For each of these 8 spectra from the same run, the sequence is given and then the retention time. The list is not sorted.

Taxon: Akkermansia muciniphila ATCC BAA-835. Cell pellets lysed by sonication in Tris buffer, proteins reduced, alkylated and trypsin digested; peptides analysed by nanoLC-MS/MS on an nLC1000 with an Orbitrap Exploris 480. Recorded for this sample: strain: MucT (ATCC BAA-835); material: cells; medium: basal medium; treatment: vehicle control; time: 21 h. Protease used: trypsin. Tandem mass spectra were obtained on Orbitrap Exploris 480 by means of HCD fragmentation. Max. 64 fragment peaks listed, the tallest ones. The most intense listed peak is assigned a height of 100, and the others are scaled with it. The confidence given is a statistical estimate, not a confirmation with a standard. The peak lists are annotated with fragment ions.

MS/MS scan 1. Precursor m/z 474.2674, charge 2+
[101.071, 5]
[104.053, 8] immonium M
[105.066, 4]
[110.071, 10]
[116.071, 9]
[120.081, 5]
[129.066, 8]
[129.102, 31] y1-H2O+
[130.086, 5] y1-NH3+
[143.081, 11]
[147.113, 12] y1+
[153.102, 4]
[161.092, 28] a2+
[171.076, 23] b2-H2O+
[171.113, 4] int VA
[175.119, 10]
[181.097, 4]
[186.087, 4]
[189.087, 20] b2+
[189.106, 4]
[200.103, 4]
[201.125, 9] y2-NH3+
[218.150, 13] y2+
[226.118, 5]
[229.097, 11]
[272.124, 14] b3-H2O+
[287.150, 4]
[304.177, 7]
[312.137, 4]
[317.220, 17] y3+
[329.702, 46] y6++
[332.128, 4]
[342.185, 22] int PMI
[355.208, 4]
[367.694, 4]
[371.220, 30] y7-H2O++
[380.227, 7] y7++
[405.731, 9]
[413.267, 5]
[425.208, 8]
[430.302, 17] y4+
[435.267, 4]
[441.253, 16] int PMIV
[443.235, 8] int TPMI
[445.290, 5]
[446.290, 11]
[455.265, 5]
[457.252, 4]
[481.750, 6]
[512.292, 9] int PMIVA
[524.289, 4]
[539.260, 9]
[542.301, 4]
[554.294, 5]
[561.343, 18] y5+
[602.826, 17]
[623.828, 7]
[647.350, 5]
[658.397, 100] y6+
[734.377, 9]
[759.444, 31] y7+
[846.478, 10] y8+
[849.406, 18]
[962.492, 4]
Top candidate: TSTPMIVAK
Est. probability: 0.99
Other contenders: -
Further peaks fit a co-eluting peptide: AGCLDIDSSDKAAR, 3+, precursor 474.56. Ions: 129.066: b2+, 175.119: y1+, 445.290: y4+, 647.350: y6+, 734.377: y7+, 849.406: y8+, 962.492: y9+
RT: 16.0 min

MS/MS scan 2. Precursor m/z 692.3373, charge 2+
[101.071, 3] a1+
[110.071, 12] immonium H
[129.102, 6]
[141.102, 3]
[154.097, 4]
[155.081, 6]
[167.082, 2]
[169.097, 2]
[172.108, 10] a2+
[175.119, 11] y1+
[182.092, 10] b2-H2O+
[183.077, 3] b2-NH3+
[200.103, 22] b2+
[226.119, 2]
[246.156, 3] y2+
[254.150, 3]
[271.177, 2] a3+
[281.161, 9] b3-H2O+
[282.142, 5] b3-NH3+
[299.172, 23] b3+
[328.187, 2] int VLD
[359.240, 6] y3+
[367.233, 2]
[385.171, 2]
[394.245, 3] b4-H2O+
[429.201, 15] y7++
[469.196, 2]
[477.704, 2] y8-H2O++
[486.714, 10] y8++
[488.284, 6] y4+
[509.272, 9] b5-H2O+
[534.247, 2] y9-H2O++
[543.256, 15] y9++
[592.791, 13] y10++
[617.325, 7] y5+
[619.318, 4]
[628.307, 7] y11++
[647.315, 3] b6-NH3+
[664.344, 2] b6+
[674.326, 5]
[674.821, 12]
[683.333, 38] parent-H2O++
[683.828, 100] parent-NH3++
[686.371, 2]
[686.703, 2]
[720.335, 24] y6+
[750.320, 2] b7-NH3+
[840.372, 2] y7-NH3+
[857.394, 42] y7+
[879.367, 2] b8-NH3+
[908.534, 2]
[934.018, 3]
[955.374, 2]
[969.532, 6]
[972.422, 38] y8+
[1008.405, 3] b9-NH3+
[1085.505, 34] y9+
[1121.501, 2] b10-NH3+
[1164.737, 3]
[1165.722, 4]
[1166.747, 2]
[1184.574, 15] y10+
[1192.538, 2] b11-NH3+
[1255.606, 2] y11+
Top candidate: QAVLDHCEELAR
Est. probability: 0.99
Other contenders: -
RT: 22.6 min

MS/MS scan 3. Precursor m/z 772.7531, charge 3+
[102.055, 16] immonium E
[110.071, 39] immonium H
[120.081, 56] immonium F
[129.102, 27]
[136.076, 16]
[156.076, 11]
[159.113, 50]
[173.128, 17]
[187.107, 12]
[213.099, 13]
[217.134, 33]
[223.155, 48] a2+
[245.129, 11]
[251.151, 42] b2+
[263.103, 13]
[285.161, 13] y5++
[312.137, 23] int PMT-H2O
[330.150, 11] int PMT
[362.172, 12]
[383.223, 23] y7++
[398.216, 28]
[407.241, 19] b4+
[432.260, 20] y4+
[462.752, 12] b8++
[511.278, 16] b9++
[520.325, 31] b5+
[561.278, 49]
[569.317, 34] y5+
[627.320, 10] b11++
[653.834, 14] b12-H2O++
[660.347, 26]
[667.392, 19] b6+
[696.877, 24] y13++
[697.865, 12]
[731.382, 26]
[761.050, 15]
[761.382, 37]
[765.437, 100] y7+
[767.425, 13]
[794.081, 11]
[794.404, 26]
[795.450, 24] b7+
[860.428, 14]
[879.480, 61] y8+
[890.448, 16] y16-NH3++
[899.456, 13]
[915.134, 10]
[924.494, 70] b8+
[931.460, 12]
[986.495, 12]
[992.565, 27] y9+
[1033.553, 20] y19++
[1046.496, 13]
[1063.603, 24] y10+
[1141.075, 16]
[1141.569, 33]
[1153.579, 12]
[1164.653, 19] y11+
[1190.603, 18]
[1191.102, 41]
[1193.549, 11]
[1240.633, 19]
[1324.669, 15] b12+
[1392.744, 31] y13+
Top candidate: HIGVIFQEPMTALNPVHSIGR
Est. probability: 0.99
Other contenders: -
Further peaks fit a co-eluting peptide: SVPFGDELKAQPQGGGVTLREADGGVVFDAEAVYGKGH, 5+, precursor 772.39. Ions: 156.076: y1+, 187.107: b2+, 213.099: y2+, 398.216: y4+, 561.278: y5+, 660.347: y6+, 731.382: y7+, 860.428: y8+, 931.460: y9+, 1046.496: y10+
RT: 33.5 min

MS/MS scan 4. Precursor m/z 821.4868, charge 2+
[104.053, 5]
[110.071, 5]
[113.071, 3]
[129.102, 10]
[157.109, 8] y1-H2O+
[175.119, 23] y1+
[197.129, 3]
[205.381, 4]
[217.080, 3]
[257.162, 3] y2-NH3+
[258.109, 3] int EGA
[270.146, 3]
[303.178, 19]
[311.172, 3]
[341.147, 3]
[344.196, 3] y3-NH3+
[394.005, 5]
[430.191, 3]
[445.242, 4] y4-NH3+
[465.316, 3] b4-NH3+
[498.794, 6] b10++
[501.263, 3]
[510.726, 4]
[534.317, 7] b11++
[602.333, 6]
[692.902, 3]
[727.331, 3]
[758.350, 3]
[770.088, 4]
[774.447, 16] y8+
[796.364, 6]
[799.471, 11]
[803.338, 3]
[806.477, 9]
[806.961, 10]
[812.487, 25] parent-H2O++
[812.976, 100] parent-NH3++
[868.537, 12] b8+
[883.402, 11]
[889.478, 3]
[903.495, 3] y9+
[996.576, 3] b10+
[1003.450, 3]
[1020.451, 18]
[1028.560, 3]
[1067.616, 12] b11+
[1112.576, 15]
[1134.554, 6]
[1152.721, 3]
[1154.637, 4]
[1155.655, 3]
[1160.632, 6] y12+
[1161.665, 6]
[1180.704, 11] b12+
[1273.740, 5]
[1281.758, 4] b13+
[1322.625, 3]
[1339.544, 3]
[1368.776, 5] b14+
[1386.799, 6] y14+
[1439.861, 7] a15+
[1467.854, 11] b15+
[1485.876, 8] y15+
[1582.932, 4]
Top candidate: RVLLGSLEGAAITSVR
Est. probability: 0.99
Other contenders: -
RT: 30.6 min

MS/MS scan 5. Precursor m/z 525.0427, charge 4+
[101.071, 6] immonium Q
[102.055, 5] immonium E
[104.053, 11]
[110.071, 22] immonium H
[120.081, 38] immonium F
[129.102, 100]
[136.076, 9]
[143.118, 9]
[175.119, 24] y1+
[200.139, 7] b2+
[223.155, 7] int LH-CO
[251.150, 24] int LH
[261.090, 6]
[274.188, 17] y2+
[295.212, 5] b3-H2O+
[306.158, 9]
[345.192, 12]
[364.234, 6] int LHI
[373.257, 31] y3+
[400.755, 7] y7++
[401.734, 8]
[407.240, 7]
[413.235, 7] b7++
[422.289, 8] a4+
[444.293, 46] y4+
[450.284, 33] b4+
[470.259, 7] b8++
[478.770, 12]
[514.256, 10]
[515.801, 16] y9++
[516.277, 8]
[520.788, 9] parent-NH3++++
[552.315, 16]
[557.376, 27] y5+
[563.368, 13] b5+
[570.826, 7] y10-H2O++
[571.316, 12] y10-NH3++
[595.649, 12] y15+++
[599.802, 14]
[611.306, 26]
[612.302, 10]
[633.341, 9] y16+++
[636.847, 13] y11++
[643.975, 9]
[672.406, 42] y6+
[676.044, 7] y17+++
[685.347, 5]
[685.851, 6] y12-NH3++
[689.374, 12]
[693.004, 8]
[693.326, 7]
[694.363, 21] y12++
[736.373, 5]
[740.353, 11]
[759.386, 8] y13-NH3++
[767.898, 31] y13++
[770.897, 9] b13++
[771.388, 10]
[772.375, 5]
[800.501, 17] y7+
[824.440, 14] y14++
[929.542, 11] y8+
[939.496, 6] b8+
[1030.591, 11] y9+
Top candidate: AKLHIFDNQTEKDLAVVR
Est. probability: 0.99
Other contenders: -
RT: 25.4 min

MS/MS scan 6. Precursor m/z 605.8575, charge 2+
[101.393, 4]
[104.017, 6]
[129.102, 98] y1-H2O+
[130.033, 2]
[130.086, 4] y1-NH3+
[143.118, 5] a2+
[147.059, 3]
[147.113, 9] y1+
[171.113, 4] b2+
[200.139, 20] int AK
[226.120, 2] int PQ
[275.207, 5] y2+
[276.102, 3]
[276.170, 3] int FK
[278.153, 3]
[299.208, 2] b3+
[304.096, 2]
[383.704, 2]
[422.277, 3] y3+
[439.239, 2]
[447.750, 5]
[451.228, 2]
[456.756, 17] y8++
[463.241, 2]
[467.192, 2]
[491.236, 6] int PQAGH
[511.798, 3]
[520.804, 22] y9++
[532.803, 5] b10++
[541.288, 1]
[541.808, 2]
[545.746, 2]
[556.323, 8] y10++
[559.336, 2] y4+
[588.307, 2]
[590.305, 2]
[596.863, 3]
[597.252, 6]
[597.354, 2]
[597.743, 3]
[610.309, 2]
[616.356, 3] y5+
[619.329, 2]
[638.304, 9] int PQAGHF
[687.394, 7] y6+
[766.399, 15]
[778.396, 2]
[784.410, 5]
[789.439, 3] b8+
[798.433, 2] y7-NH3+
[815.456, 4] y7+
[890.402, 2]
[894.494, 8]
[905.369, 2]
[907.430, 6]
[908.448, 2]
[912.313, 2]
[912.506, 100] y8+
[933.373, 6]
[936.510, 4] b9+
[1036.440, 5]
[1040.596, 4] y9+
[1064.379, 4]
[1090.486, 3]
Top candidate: VAKPQAGHFKK
Est. probability: 0.99
Other contenders: -
RT: 7.2 min

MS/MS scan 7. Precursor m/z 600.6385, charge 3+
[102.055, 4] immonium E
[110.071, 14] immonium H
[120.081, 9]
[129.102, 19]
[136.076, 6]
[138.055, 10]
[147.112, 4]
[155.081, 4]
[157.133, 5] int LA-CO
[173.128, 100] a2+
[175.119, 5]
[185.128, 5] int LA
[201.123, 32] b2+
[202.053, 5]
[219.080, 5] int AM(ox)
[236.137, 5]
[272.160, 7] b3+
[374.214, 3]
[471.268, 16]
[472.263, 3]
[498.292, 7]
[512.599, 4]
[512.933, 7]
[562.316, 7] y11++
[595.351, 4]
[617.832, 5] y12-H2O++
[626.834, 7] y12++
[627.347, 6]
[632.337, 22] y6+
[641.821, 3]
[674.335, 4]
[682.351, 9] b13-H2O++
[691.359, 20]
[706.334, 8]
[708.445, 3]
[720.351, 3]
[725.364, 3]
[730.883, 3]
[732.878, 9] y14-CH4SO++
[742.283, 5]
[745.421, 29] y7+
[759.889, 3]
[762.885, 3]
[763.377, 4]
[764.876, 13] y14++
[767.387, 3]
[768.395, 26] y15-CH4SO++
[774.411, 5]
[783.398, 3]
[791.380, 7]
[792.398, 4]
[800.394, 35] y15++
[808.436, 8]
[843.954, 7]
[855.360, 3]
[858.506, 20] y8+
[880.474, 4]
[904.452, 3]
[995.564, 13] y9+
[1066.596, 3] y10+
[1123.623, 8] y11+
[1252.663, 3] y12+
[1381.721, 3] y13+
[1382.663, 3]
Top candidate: SLAM(ox)EEGAHLLGRTEIG
Est. probability: 0.99
Other contenders: -
RT: 27.3 min

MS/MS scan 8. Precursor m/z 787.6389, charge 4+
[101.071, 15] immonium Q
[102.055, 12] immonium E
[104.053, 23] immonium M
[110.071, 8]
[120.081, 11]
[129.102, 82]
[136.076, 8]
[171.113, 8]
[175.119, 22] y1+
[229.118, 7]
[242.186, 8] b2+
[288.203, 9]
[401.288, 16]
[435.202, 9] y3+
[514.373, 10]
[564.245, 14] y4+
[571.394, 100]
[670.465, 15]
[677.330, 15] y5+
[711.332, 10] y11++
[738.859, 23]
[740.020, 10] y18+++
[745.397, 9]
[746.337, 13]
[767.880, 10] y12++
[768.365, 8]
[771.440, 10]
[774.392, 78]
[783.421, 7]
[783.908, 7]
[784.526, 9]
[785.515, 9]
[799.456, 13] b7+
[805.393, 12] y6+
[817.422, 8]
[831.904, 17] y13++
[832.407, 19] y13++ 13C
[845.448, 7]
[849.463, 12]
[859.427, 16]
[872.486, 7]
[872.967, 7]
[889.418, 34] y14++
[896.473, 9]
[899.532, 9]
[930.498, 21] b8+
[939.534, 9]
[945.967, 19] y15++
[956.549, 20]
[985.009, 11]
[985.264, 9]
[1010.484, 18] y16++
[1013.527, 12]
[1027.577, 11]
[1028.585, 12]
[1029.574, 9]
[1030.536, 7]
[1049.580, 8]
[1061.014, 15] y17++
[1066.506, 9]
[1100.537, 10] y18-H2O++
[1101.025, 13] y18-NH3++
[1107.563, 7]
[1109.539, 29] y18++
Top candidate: LKIELDSMPTEIDQIEREAMQLEMER
Est. probability: 0.99
Other contenders: -
RT: 50.3 min